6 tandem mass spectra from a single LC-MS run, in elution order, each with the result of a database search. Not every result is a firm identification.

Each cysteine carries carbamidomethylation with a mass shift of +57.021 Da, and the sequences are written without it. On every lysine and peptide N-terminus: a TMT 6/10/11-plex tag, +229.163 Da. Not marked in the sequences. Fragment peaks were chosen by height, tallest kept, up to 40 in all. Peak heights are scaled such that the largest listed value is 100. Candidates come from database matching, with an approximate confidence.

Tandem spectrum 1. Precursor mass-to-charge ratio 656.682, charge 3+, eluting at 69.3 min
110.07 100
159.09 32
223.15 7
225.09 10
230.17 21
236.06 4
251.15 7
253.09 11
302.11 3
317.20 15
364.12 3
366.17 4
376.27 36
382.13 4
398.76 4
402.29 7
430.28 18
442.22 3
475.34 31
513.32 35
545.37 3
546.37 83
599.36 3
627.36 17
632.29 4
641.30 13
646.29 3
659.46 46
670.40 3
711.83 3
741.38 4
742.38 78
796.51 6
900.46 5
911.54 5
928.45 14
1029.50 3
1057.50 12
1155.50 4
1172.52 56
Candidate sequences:
- SLT(-h2o)NDWEDHLAVK: probable, 85%
- something unlisted: unlikely, 15%
PTMs: dehydration on T3; Explained intensity: 95%; Cleavages seen: 12 of 12; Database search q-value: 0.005; From protein: Heat shock protein HSP 90-beta (Hsp90ab1, P11499)
Explained peaks:
ion	m/z
H immonium	110.07
W immonium	159.09
internal HL-CO	223.15
internal DH-CO	225.09
intact tag	230.17
internal HL	251.15
internal DH	253.09
internal DW	302.11
b1	317.20
internal EDH-H2O	364.12
internal DHL	366.17
y1	376.27
internal EDH	382.13
y5++	398.76
a2	402.29
b2	430.28
y2	475.34
b3	513.32
y3	546.37
a4	599.36
b4	627.36
b9-H2O++	646.29
y4	659.46
b10++	711.83
b5	742.38
y5	796.51
a6	900.46
y6	911.54
b6	928.45
a7	1029.50
b7	1057.50
b8-NH3	1155.50
b8	1172.52

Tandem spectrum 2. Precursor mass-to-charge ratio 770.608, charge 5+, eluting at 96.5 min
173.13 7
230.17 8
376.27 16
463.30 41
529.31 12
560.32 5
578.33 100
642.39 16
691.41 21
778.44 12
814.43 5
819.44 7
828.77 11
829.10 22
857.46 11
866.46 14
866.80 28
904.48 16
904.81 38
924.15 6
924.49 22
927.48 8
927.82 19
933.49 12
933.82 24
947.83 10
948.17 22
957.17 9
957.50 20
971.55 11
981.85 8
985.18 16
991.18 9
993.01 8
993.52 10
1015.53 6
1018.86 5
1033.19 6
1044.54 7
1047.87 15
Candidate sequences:
- GLEILTDMSRPVQLSDRETLLNSATTSLN(deam)SK: probable, 90%
PTMs: deamidation on N29; Explained intensity: 74%; Cleavages seen: 14 of 30; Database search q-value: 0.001; From protein: T-complex protein 1 subunit delta (Cct4, P80315)
Explained peaks:
ion	m/z
intact tag	230.17
y1	376.27
y2	463.30
b3	529.31
y3-H2O	560.32
y3	578.33
b4	642.39
y4	691.41
y5	778.44
b20+++	828.77
b20+++ isotope	829.10
b21+++	866.46
b21+++ isotope	866.80
b22+++	904.48
b22+++ isotope	904.81
y15-NH3++	924.49
b23+++	933.49
b23+++ isotope	933.82
b24+++	957.17
b24+++ isotope	957.50
b7	971.55
b16++	993.01
b16++ isotope	993.52

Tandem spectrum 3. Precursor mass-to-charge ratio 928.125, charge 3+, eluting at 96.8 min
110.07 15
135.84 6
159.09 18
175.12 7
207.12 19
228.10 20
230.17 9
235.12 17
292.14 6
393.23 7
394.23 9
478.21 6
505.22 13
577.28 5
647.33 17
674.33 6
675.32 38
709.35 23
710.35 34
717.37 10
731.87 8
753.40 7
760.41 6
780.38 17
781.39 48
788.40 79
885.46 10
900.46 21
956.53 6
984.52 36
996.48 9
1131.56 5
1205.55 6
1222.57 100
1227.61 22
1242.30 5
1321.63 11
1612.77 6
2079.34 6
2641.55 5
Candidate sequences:
- CN(deam)GLLPVWGPHVPESAFATCLAR: probable, 90%
PTMs: deamidation on N2; Explained intensity: 66%; Cleavages seen: 11 of 22; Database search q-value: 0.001; From protein: E3 ubiquitin-protein ligase UBR4 (Ubr4, A2AN08)
Explained peaks:
ion	m/z
H immonium	110.07
W immonium	159.09
y1	175.12
internal PH-CO	207.12
intact tag	230.17
internal PH	235.12
internal GPH	292.14
internal WGPH	478.21
b2	505.22
a4	647.33
internal PVWGPH	674.33
b4	675.32
a5	760.41
b5	788.40
b6	885.46
a7	956.53
b7	984.52
y9	996.48
y11-NH3	1205.55
y11	1222.57
b9	1227.61
y12	1321.63
y15	1612.77

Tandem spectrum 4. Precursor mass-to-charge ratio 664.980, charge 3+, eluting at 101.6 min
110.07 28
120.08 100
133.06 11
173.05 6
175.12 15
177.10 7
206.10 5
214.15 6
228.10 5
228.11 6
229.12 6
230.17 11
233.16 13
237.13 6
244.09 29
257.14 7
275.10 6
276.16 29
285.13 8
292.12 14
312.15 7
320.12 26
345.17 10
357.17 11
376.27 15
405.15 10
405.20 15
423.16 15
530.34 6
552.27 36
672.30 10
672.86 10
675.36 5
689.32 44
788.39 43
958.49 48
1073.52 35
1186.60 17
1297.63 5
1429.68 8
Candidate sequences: no peptide assigned

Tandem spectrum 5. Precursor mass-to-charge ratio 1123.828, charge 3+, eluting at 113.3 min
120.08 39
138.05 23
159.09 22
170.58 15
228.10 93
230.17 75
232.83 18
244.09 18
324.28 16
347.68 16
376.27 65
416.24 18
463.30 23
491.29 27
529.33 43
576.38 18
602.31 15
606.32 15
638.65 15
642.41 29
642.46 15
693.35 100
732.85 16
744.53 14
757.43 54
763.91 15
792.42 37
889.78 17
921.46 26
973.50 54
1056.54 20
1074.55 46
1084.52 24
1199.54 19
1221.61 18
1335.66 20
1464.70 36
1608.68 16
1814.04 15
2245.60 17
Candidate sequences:
- WILDTDTFNEWM(ox)NEEDYEVSDDK with an M+1 precursor: likely, 75%
- WILDTDTFNEWM(ox)N(deam)EEDYEVSDDK: unlikely, 15%
- WILDTDTFNEW(ox)MNEEDYEVSDDK with an M+1 precursor: unlikely, 5%
From protein: SWI/SNF complex subunit SMARCC2 (Smarcc2, Q6PDG5)
Explained peaks, assuming the first:
ion	m/z
F immonium	120.08
W immonium	159.09
intact tag	230.17
internal NE	244.09
y1	376.27
b1	416.24
y2	491.29
b2	529.33
y3	606.32
b3	642.41
y4	693.35
b4	757.43
y5	792.42
y6	921.46
b6	973.50
b7-H2O	1056.54
b7	1074.55
y7	1084.52
y8	1199.54
b8	1221.61
b9	1335.66
b10	1464.70

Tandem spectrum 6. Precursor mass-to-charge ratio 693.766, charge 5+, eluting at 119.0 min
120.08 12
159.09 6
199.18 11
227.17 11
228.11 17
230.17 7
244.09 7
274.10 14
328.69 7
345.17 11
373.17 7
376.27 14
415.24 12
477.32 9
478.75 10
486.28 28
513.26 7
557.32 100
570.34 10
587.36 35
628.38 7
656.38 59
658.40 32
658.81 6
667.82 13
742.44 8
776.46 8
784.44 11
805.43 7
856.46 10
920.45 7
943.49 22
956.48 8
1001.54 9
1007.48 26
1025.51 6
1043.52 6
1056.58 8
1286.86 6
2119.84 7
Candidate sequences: none found

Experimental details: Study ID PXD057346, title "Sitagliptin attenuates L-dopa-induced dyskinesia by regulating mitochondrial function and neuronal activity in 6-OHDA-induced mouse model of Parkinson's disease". The sample was prepared from Mus musculus. The sample: run type: fraction series; material: striatum; mixed conditions: vehicle + L-dopa and sitagliptin + L-dopa; fraction: fraction 11. Proteins were subjected to digestion with trypsin. Spectra were recorded on Orbitrap Exploris 240 using HCD fragmentation.